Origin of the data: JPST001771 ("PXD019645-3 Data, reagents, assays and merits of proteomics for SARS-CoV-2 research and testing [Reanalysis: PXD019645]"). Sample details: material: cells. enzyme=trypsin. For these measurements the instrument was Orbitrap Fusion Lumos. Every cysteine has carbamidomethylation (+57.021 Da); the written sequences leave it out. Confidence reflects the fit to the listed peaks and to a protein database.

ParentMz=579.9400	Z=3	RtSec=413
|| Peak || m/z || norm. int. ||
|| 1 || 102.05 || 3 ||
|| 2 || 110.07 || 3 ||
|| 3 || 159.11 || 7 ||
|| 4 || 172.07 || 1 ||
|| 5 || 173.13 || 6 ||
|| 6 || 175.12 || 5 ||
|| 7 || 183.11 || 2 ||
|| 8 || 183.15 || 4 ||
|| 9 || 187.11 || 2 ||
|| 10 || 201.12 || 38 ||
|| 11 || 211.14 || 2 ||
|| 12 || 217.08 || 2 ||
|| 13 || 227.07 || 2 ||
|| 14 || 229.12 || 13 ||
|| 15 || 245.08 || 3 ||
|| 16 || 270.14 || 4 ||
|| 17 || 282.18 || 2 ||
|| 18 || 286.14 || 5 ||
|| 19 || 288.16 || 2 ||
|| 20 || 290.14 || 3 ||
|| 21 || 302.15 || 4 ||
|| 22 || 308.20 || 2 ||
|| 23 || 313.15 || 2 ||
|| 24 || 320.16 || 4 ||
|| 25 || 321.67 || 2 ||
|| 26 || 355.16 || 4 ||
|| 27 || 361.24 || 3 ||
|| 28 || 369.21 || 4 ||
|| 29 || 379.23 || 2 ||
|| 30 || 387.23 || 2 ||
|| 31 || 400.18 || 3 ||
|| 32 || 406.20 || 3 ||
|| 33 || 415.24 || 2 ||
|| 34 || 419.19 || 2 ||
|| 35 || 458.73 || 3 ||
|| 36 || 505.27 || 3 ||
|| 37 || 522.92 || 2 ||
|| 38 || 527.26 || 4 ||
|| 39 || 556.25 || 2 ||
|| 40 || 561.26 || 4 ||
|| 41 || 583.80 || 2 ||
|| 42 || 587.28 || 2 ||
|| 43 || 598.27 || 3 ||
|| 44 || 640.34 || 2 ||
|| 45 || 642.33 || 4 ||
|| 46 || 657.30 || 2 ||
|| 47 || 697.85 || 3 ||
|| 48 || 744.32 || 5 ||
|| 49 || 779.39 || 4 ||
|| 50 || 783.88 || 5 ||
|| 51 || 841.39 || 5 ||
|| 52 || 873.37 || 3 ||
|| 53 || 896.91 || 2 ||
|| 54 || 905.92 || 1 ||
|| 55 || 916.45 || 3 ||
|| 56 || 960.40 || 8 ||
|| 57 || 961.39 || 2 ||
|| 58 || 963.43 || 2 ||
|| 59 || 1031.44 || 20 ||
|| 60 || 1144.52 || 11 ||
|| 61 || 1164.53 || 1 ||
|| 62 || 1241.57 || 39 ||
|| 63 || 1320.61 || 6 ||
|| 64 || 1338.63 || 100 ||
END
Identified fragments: 175.12: y1+, 290.14: y2+, 419.19: y3+, 556.25: y4+, 744.32: y6+, 873.37: y7+, 960.40: y8+, 1031.44: y9+, 1144.52: y10+, 1241.57: y11+, 1338.63: y12+, 229.12: b2+, 286.14: b3+, 400.18: b4+, 1320.61: y12-H2O+, 201.12: a2+, 172.07: GN internal, 183.15: PL-CO internal, 211.14: PL internal, 217.08: SE internal, 227.07: ED-H2O internal, 245.08: ED internal, 282.18: PLA internal, 308.20: PPL internal, 369.21: PLAS internal, 379.23: PPLA internal, 102.05: immonium E, 110.07: immonium H
Assignment: DLGNPPLASESTHEDR, secure, 99%
Modifications: none | Molecular formula: C71H112N22O29 | Calculated monoisotopic mass: 1736.7966 Da | Explained intensity: 73% | Cleavages seen: 13 of 15 | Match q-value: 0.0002